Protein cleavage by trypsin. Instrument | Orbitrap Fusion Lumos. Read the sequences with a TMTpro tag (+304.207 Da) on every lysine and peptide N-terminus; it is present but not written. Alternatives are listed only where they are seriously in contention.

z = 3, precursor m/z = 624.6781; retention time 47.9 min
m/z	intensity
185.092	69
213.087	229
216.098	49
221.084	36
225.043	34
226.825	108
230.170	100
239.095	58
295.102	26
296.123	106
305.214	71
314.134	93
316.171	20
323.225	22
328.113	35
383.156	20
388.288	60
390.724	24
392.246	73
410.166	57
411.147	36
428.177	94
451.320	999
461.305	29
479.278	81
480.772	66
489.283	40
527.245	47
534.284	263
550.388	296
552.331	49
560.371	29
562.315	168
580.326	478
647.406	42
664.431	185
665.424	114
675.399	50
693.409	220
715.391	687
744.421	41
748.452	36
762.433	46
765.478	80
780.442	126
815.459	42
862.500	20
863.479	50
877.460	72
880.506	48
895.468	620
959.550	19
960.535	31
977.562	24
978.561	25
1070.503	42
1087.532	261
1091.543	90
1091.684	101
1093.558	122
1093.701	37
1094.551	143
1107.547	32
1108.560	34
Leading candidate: SSTISDPDTNVK
Reliability: 99%
Alternatives: -
Formula: C67[13C]14H136N16[15N]4O29; Calculated mass: 1871.0133 Da; Mass error: -0.5 ppm; Intensity explained: 65%; Observed mass: 1871.012 Da; Termini: one end was not made by the enzyme
Marked peaks: 185.092 = internal-DP-CO, 213.087 = internal-DP, 216.098 = internal-TN, 296.123 = internal-PDT-H2O, 305.214 = cleaved tag, 314.134 = internal-PDT, 328.113 = internal-DPD, 392.246 = b1, 428.177 = internal-PDTN, 451.320 = y1, 479.278 = b2, 480.772 = y6-NH3++, 489.283 = y6++, 527.245 = internal-PDTNV, 550.388 = y2, 552.331 = a3, 562.315 = b3-H2O, 580.326 = b3, 647.406 = y3-NH3, 664.431 = y3, 675.399 = b4-H2O, 693.409 = b4, 748.452 = y4-NH3, 762.433 = b5-H2O, 765.478 = y4, 780.442 = b5, 862.500 = y5-H2O, 863.479 = y5-NH3, 877.460 = b6-H2O, 880.506 = y5, 895.468 = b6, 959.550 = y6-H2O, 960.535 = y6-NH3, 977.562 = y6, 978.561 = y6 isotope, 1107.547 = b8, 1108.560 = b8 isotope